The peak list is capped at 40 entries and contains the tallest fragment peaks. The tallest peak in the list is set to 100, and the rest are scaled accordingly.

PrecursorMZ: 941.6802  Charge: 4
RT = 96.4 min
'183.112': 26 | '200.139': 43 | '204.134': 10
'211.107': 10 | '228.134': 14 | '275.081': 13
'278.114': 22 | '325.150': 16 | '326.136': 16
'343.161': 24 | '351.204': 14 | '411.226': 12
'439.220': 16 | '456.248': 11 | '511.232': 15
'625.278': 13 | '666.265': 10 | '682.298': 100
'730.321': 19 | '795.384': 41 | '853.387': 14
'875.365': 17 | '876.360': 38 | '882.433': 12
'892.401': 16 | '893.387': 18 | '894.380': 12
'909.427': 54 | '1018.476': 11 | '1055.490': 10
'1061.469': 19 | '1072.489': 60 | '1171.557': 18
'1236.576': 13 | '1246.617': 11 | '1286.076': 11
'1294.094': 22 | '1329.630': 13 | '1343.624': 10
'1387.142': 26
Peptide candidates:
1. QVDLC[+57.0215]NYVSVNGATAHPHIENDGTVYNIGNC[+57.0215]FGK (90%)
Precursor mass error: -6.3 ppm; Explained intensity: 78%; Backbone bonds with an ion: 16 of 33; Neutral mass: 3762.692 Da; Stretches of unproven order: Q1-V2, C5-N6, V8-N11, G12-D22, G23-T24, G33-K34
Peak annotations: 682.298 is y6, 1072.489 is y9, 909.427 is y8, 200.139 is a2, 795.384 is y7, 876.360 is b7-17, 343.161 is b3, 278.114 is int NY, 1061.469 is b9-18, 730.321 is b6, 893.387 is b7, 1171.557 is y10, 875.365 is b7-18, 439.220 is b4-17, 325.150 is b3-18, 326.136 is b3-17, 892.401 is y8-17, 511.232 is y4, 228.134 is b2, 351.204 is y3, 625.278 is y5, 1329.630 is y12, 275.081 is int C[+57.0215]N, 1236.576 is y23^2+, 456.248 is b4, 211.107 is b2-17, 204.134 is y2

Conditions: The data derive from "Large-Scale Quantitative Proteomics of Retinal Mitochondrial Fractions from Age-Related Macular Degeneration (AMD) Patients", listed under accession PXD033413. Sample species: Homo sapiens. Sample conditions: material: retinal pigment epithelium, organelle-enriched fraction; clinical group: early AMD (Minnesota Grading System stage 2). The protein sample was treated with trypsin for digestion. The instrument in this experiment was Orbitrap Fusion Lumos.